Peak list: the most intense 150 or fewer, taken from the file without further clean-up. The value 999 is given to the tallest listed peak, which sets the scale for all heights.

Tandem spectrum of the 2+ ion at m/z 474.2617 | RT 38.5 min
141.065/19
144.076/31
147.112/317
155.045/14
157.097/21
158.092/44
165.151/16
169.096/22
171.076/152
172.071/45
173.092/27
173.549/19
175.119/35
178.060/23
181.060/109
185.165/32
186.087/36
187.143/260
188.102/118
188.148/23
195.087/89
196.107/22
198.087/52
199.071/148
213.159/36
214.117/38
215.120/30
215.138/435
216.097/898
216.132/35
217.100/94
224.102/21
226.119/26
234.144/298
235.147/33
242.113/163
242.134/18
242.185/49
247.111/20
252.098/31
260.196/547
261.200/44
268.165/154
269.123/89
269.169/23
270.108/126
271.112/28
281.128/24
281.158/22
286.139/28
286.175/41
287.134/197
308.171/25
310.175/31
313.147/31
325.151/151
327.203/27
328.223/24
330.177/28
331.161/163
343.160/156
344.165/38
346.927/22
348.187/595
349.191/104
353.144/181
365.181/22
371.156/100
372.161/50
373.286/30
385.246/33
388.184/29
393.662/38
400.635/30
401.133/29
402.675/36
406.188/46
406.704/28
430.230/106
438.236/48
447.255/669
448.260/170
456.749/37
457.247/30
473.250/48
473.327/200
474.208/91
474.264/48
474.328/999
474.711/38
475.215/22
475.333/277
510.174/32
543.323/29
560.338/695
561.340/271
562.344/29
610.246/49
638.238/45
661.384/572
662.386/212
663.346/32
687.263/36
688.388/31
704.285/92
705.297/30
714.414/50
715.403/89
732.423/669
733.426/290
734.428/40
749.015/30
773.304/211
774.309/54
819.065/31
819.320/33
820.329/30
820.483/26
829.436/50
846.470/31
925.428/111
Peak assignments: 147.112 = y1 +K, 234.144 = y2 +S, 348.187 = y3 +N, 447.255 = y4 +V, 560.338 = y5 +I, 661.384 = y6 +T, 732.423 = y7 +A, 846.470 = y8 +N, 216.097 = b2 +TN, 287.134 = b3 +A, 388.184 = b4 +T, 216.132 = y2-H2O, 330.177 = y3-H2O, 331.161 = y3-NH3, 430.230 = y4-NH3, 714.414 = y7-H2O, 715.403 = y7-NH3, 829.436 = y8-NH3, 198.087 = b2-H2O, 199.071 = b2-NH3, 269.123 = b3-H2O, 270.108 = b3-NH3, 371.156 = b4-NH3, 188.102 = a2, 158.092 = internal NA-CO, 173.092 = internal AT, 185.165 = internal IV-CO, 186.087 = internal NA, 187.143 = internal TI-CO, 213.159 = internal IV, 214.117 = internal VN, 215.138 = internal TI, 268.165 = internal ATI-H2O, 286.175 = internal ATI, 327.203 = internal IVN, 385.246 = internal ATIV, 188.148 = internal TI-CO 13C, 217.100 = b2 13C, 235.147 = y2 13C, 269.169 = internal ATI-H2O 13C, 271.112 = b3-NH3 13C, 349.191 = y3 13C, 372.161 = b4-NH3 13C, 448.260 = y4 13C, 561.340 = y5 13C, 562.344 = y5 13C2, 662.386 = y6 13C, 733.426 = y7 13C, 734.428 = y7 13C2
Ranked matches:
- TNATIVNSK (high)
Modified residues: none
Elemental formula: C39H70N12O15
Theoretical neutral mass: 946.5084 Da
Bond coverage: 8 of 8
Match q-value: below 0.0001
Observed mass: 946.509 Da

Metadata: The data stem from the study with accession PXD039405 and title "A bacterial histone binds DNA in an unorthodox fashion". Sample details: organism: Bdellovibrio bacteriovorus; material: cells; extract: whole cell extract; method: Q Exactive, HCD, 120 min gradient. Protein digestion was performed with trypsin. Fragmented by HCD.